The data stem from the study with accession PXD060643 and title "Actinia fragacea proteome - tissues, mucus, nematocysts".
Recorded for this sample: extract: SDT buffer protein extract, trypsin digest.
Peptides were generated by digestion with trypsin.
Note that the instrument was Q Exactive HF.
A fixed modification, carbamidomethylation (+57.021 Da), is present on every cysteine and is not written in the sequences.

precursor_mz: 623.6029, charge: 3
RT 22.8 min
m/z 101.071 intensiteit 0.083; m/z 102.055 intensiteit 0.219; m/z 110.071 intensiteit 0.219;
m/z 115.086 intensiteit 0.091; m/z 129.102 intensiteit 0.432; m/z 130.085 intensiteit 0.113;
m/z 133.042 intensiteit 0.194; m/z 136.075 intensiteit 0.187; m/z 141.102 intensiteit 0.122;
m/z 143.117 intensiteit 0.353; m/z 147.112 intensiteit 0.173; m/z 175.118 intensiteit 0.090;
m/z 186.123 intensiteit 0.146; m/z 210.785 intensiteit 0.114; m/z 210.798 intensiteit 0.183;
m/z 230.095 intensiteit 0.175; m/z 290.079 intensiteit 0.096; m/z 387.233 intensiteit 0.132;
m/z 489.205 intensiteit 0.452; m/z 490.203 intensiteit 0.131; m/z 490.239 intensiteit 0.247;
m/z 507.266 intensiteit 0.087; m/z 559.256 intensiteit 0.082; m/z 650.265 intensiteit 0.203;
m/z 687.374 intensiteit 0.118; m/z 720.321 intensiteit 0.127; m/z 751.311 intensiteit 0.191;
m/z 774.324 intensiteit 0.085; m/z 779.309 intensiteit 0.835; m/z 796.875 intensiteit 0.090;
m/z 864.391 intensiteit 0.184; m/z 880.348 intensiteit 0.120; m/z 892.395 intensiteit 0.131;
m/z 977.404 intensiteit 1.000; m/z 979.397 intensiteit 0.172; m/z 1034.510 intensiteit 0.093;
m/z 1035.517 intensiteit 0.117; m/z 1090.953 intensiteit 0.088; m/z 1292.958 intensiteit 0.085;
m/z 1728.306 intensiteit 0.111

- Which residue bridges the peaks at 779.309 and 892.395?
  The gap comes to 113.086. The residue that fits is leucine or isoleucine (L/I), residue mass 113.084.

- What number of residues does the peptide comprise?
  14 residues in total.

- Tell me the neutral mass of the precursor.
  1867.787 Da, i.e. (m/z − 1.00728) × 3.

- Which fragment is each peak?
  y1 +K 147.112
y5 720.321
y6 +C 880.348
y7 +P 977.404
y7++ 489.205
b4 490.239
b5 +C 650.265
b6 +E 779.309
b7 +L 892.395
y1-H2O 129.102
y1-NH3 130.085
a6 751.311
int CE 290.079
imm E 102.055
imm C(cam) 133.042

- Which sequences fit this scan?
  REGFCELPCCRPCK
Confidence: 99%

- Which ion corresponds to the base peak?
  The peak at m/z 977.404 is y7: the last 7 residues (PCCRPCK), charge 1+.

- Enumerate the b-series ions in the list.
  b4, b5, b6 and b7.

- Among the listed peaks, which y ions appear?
  y1, y5, y6 and y7.

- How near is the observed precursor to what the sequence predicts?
  A theoretical m/z of 623.6056 puts the error at -4.3 ppm.